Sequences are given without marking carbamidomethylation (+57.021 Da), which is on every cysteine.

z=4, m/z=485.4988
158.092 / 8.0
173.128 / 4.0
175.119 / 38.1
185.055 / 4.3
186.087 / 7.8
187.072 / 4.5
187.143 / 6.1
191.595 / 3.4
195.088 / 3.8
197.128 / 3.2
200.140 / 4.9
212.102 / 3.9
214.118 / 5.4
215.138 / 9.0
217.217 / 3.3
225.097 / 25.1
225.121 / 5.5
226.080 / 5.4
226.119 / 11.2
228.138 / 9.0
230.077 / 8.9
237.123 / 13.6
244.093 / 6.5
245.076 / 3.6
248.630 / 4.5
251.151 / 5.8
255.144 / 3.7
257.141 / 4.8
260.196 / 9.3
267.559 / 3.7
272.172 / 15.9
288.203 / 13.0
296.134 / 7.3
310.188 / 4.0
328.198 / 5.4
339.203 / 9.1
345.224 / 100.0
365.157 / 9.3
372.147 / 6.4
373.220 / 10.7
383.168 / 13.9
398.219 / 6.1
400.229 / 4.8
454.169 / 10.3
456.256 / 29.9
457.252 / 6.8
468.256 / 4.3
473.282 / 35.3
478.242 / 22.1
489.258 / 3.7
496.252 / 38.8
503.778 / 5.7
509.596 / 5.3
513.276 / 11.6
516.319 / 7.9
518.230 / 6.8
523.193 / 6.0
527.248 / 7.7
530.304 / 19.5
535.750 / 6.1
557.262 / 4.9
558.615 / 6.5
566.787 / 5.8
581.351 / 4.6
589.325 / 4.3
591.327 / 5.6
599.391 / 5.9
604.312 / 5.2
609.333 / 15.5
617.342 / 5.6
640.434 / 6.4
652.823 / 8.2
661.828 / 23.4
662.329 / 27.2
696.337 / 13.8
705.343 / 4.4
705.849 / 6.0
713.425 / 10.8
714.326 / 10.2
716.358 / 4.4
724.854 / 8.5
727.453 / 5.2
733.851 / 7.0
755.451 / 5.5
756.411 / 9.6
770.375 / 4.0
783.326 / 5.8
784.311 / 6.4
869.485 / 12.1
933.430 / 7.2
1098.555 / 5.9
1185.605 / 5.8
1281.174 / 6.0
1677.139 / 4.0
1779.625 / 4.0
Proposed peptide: HSASLIFLHGSGDSGQGLR 0.99
Mods: none
Formula: C83H131N27O27
Calculated mass: 1937.9708 Da
Precursor mass error: -2.4 ppm
Share of listed intensity explained: 62%
Backbone bonds with an ion: 15 of 18
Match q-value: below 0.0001
From protein: Lysophospholipase-like protein 1 (LYPLAL1, Q5VWZ2)
Taxon: Homo sapiens
Observed mass: 1937.966 Da
Residues the ladder does not order: H1-S2, G10-G12
Peak assignments: 175.119 [y1], 288.203 [y2], 345.224 [y3], 473.282 [y4], 530.304 [y5], 617.342 [y6], 933.430 [y10], 535.750 [y11²⁺], 225.097 [b2], 296.134 [b3], 383.168 [b4], 496.252 [b5], 248.630 [b5²⁺], 609.333 [b6], 756.411 [b7], 869.485 [b8], 503.778 [b9²⁺], 604.312 [b12²⁺], 661.828 [b13²⁺], 705.343 [b14²⁺], 733.851 [b15²⁺], 158.092 [y1-NH3], 328.198 [y3-NH3], 456.256 [y4-NH3], 513.276 [y5-NH3], 257.141 [y5-NH3²⁺], 365.157 [b4-H2O], 478.242 [b5-H2O], 591.327 [b6-H2O], 652.823 [b13-H2O²⁺], 696.337 [b14-H2O²⁺], 724.854 [b15-H2O²⁺], 468.256 [a5], 186.087 [internal GQ], 195.088 [internal HG], 251.151 [internal LH], 398.219 [internal FLH], 662.329 [b13²⁺+i], 705.849 [b14²⁺+i]

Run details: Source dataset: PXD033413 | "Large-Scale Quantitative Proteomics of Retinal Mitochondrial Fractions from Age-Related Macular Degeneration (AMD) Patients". Organism(s): Homo sapiens. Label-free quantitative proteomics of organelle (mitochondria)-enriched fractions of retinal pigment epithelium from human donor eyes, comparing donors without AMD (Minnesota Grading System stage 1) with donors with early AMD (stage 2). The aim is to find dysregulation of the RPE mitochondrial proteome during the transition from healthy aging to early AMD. Sample details: material: retinal pigment epithelium, organelle-enriched fraction; clinical group: early AMD (Minnesota Grading System stage 2). The proteins underwent trypsin digestion. The mass spectrometer was Orbitrap Fusion Lumos.